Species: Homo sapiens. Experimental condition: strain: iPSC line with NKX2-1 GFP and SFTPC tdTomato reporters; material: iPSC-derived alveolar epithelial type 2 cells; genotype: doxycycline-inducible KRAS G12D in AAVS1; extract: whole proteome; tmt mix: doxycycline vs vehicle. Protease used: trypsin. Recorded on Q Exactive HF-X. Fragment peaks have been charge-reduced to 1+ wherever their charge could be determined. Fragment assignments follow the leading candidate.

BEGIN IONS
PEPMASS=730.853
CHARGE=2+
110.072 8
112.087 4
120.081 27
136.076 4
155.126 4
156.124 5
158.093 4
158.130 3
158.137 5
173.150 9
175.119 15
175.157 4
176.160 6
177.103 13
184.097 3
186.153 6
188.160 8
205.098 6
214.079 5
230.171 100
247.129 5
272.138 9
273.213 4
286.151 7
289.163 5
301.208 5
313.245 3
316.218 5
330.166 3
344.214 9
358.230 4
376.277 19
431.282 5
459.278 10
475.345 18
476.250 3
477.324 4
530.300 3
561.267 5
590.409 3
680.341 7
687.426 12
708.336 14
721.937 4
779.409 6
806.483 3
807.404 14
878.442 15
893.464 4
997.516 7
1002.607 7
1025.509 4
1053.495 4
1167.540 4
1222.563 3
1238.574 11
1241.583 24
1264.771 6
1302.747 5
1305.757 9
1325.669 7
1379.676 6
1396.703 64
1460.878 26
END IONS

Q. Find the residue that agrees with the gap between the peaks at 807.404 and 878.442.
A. The peaks are 71.038 apart, matching alanine (A) with residue mass 71.037.

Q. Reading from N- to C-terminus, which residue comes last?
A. The residue is arginine (R).

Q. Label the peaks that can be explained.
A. y1 = 175.119 | y2 = 289.163 | b1 = 344.214 | b3 = 561.267 | b4 = 708.336 | b5 = 807.404 | b6 = 878.442 | b7 = 1025.509 | y1-17 = 158.093 | y2-17 = 272.138 | y8-64 = 893.464 | y9-64 = 1053.495 | a1 = 316.218 | a2 = 476.250 | a4 = 680.341 | a5 = 779.409 | a7 = 997.516 | imm(R-17) = 112.087 | imm(F) = 120.081 | intact tag = 230.171

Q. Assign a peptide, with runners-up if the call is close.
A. [TMT6plex]-NC[Carbamidomethyl]GFVAFM[Oxidation]NR
Match confidence: near certain

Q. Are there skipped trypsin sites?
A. No site was missed.